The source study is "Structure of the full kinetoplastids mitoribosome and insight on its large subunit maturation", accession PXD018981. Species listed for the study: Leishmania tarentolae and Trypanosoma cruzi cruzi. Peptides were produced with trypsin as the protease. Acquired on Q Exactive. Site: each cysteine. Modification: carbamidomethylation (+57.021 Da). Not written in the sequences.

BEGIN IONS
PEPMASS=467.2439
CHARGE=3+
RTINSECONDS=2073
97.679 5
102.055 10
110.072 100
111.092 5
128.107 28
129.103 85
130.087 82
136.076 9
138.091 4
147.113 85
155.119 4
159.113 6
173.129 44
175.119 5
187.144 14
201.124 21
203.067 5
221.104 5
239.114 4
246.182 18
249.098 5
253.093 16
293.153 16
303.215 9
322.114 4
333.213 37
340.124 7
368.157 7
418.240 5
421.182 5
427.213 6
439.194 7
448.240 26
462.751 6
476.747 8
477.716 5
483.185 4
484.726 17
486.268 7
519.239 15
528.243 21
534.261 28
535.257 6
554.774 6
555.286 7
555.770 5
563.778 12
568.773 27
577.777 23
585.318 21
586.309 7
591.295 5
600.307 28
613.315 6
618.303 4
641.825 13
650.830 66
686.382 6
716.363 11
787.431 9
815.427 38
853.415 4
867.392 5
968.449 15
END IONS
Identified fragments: 147.113 (y1 +K); 246.182 (y2 +V); 333.213 (y3 +S); 448.240 (y4 +D); 293.153 (y5 2+ +H); 600.307 (y10 2+); 650.830 (y11 2+ +T); 201.124 (b2 +VT); 686.382 (b6); 815.427 (b7 +E); 476.747 (b8 2+ +H); 534.261 (b9 2+ +D); 577.777 (b10 2+ +S); 129.103 (y1-H2O); 130.087 (y1-NH3); 591.295 (y10-H2O 2+); 641.825 (y11-H2O 2+); 568.773 (b10-H2O 2+); 618.303 (b11-H2O 2+); 173.129 (a2); 787.431 (a7); 203.067 (DS internal); 253.093 (HD internal); 322.114 (HDS-H2O internal); 340.124 (HDS internal); 368.157 (TEH internal); 439.194 (HDSV internal); 483.185 (DTEH internal); 486.268 (TIRD internal); 102.055 (imm E); 110.072 (imm H)
Peptide matches:
- VTIRDTEHDSVK [secure]
Modifications: none
Elemental formula: C58H98N18O22
Precursor error: -0.3 ppm
Matched intensity: 74%
Bond coverage: 8 of 11
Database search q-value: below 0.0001
Protein match: Uncharacterized protein (LtaPh_1500700, A0A640KBX9)
Protein positions: 268-279
Species: Leishmania tarentolae
Observed mass: 1398.710 Da
Stretches of unproven order: I3-T6